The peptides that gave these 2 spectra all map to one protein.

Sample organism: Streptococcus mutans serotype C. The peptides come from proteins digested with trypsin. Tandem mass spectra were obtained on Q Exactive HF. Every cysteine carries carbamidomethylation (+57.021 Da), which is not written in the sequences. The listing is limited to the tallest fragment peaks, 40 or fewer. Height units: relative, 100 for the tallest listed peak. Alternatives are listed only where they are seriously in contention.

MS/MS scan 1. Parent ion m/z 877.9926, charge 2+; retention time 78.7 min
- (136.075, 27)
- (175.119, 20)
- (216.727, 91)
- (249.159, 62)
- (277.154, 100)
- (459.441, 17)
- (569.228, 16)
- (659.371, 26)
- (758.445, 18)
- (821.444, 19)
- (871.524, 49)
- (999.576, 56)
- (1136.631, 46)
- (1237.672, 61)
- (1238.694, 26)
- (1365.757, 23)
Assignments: 136.08 imm. Y; 175.12 y1+; 249.16 a2+; 277.15 b2+; 659.37 y5+; 758.45 y6+; 821.44 y13++; 871.52 y7+; 999.58 y8+; 1136.63 y9+; 1237.67 y10+; 1365.76 y11+
Rank 1: LYLQTHQLVLELER, confident

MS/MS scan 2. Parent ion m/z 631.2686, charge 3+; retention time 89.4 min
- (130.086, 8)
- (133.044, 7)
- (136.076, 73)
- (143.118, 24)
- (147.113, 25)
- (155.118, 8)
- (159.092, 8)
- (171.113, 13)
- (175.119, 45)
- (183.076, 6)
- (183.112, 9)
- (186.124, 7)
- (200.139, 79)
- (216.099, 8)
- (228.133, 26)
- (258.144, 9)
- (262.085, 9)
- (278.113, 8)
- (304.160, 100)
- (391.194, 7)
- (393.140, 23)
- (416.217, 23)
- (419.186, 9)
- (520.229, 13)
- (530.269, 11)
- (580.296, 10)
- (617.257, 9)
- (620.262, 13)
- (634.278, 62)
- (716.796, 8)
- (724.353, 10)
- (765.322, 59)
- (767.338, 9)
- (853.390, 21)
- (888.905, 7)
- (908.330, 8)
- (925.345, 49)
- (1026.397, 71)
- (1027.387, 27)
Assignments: 133.04 imm. C(cam); 136.08 imm. Y; 175.12 y1+; 200.14 a2+; 228.13 b2+; 262.09 int TC; 278.11 int YN; 304.16 y2+; 391.19 b3+; 393.14 int YND; 419.19 y3+; 520.23 y4+; 617.26 y5-NH3+; 620.26 b5+; 634.28 y5+; 765.32 y6+; 767.34 b6+; 908.33 y7-NH3+; 925.35 y7+; 1026.40 y8+
Rank 1: NLYNDFVTCMNTDER, confident

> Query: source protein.
DUF1836 domain-containing protein (IGS65_003490, A0AAX1K5D8).

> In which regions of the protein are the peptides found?
NLYNDFVTCMNTDER (100-114), LYLQTHQLVLELER (130-143).

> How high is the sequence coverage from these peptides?
Covered: 29 of 156 residues = 19%.